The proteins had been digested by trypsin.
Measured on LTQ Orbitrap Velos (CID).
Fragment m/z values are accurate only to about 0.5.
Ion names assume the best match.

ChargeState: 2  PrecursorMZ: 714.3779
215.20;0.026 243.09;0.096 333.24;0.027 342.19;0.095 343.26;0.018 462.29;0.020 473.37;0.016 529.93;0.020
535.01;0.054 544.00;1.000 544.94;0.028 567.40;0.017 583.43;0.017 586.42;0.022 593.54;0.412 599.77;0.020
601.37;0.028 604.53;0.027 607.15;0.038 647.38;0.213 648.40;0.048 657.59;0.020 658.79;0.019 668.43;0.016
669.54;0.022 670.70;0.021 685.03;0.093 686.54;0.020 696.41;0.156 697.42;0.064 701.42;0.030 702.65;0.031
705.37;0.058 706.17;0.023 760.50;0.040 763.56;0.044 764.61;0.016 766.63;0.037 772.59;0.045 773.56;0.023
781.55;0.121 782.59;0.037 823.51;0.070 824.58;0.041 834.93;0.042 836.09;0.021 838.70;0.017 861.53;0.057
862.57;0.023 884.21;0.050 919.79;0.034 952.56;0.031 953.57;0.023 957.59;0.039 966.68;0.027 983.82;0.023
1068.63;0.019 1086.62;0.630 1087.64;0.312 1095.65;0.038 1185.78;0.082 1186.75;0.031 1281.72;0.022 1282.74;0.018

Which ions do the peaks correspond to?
[(333.24, "y2 +WK"), (462.29, "y3 +E"), (647.38, "y5 +GQ"), (760.50, "y6 +I"), (861.53, "y7 +T"), (1086.62, "y9 +PQ"), (544.00, "y9²⁺"), (1185.78, "y10 +V"), (593.54, "y10²⁺"), (243.09, "b2 +LE"), (342.19, "b3 +V"), (567.40, "b5 +PQ"), (668.43, "b6 +T"), (781.55, "b7 +I"), (966.68, "b9 +GQ"), (1095.65, "b10 +E"), (1281.72, "b11 +W"), (1068.63, "y9-H2O"), (763.56, "b7-H2O"), (215.20, "a2"), (648.40, "y5 M+1"), (782.59, "b7 M+1"), (862.57, "y7 M+1"), (1087.64, "y9 M+1"), (1186.75, "y10 M+1"), (1282.74, "b11 M+1")]

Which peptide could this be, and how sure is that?
LEVPQTIGQEWK
Estimated probability: 99%
Alternatives: none in contention